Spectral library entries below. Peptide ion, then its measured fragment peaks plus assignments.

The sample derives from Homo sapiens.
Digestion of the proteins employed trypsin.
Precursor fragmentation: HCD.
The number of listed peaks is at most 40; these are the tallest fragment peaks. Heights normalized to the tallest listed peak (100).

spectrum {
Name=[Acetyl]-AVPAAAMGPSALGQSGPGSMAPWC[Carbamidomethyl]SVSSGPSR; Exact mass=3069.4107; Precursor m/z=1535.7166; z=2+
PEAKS
* 240.134, 16.7% <int. PAA>
* 311.170, 30.5% <int. PAAA>
* 359.203, 13.9% <y3>
* 381.212, 11.2% <b4>
* 416.224, 30.6% <y4>
* 442.211, 9.5% <int. PAAAM>
* 452.249, 32.5% <b5>
* 499.232, 23.0% <int. PAAAMG>
* 503.256, 18.1% <y5>
* 523.286, 65.5% <b6>
* 590.288, 49.2% <y6>
* 611.313, 7.2%
* 654.326, 23.5% <b7>
* 689.356, 6.7% <y7>
* 711.348, 26.6% <b8>
* 736.343, 7.9%
* 776.388, 15.6% <y8>
* 867.437, 11.5%
* 936.418, 14.7% <y9>
* 948.458, 12.5% <b11-18>
* 1052.514, 9.1%
* 1180.541, 19.1% <y24^2+>
* 1198.549, 7.6%
* 1209.054, 17.6% <y25^2+>
* 1219.550, 100.0% <y11>
* 1274.577, 6.0% <y26^2+>
* 1290.587, 34.8% <y12>
* 1421.635, 15.0% <y13>
* 1429.652, 26.7% <y30^2+>
* 1508.659, 6.1% <y14>
* 1639.756, 8.8%
* 1662.736, 23.0% <y16>
* 1719.755, 29.0% <y17>
* 1806.787, 26.5% <y18>
* 1934.851, 6.2% <y19>
* 1991.877, 32.7% <y20>
* 1993.820, 8.3%
* 2104.944, 13.7% <y21>
* 2360.064, 11.7% <y24>
* 2417.087, 15.2% <y25>
}
Estimated confidence: 0.99